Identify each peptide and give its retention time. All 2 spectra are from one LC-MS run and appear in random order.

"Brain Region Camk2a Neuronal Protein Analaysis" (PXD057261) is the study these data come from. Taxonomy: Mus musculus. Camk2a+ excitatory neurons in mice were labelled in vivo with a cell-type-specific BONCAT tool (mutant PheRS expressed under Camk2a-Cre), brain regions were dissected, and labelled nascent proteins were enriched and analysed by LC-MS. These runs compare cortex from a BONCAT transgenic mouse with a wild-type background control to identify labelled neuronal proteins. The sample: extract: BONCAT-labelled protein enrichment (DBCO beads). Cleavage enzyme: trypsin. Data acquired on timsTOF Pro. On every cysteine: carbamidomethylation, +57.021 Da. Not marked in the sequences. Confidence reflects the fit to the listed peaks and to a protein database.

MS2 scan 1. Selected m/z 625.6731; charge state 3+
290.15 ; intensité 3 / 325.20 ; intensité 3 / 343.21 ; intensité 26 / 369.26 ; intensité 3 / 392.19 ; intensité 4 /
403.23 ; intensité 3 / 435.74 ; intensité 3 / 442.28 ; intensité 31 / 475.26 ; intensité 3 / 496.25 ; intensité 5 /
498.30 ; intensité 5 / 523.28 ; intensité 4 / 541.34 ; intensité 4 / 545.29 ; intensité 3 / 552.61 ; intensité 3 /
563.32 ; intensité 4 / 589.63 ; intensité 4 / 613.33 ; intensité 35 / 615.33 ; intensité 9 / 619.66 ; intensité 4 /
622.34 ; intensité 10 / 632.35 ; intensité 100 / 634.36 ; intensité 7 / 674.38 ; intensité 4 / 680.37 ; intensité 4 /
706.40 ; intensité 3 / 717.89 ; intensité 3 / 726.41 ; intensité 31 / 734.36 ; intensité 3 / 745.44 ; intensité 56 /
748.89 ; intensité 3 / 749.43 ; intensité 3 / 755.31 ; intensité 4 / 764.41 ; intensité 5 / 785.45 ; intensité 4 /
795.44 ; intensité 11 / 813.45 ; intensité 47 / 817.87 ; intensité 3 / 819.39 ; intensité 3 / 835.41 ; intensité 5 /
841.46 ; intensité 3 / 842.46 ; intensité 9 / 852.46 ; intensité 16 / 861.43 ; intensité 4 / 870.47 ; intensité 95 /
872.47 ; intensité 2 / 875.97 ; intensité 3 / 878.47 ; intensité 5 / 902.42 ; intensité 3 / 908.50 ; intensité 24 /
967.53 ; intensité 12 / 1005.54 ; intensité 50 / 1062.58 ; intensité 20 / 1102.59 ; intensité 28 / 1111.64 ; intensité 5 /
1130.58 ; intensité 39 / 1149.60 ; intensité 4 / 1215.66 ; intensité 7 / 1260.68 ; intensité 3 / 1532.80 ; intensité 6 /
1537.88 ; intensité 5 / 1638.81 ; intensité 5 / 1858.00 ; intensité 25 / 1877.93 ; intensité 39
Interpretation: RVIEDLSGPYIW(+3.99)VPAR - fairly confident
Annotation:
632.35	y5
870.47	b8
745.44	y6
1005.54	y8
813.45	b7
1130.58	b10
613.33	b5
726.41	b6
442.28	y4
1102.59	a10
343.21	y3
908.50	y7
1062.58	y9
852.46	b8-H2O
967.53	b9
795.44	b7-H2O
622.34	b11^2
615.33	y5-NH3
1532.80	b13
498.30	b4
680.37	y12-H2O^2
785.45	a7
619.66	parent-H2O^3
523.28	y9-NH3^2
1149.60	y10
369.26	b3
290.15	int. W(+3.99)V
435.74	b8^2
325.20	y3-H2O
475.26	b9-H2O^2
Retention time: 23.6 min

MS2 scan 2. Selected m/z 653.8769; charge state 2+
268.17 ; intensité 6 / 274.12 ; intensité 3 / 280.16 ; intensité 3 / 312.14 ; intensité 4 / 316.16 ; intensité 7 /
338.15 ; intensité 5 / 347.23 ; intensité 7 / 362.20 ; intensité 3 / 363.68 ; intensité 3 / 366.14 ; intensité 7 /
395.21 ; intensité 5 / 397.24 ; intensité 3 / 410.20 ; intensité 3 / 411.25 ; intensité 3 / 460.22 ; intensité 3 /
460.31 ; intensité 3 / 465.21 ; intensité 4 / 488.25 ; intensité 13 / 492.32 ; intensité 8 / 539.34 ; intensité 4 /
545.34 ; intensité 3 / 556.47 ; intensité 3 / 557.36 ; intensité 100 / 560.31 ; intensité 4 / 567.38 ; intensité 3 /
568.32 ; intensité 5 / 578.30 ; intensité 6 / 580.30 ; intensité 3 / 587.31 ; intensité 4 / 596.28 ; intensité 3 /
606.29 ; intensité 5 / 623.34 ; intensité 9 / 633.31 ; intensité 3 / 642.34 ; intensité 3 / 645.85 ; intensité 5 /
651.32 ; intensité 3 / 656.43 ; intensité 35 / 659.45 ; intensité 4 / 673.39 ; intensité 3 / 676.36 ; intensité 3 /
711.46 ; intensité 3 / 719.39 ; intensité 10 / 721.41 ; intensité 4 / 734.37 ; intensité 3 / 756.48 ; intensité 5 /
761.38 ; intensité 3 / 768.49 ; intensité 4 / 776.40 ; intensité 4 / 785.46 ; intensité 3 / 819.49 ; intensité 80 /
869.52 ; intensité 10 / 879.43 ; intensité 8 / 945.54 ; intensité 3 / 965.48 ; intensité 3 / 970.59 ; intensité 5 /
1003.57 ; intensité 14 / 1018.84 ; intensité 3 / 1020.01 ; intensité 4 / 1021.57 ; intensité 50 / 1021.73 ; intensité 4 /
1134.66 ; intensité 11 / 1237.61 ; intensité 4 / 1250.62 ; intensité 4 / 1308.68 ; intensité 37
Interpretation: ATLW(+15.99)YVPLSLK - fairly confident
Annotation:
557.36	y5
819.49	y7
1021.57	y8
656.43	y6
1003.57	y8-H2O
488.25	b4
1134.66	y9
347.23	y3
316.16	int. LW(+15.99)
366.14	int. W(+15.99)Y
268.17	b3-H2O
338.15	int. W(+15.99)Y-CO
465.21	int. W(+15.99)YV
460.31	y4
651.32	b5
633.31	b5-H2O
397.24	int. VPLS
Retention time: 27.6 min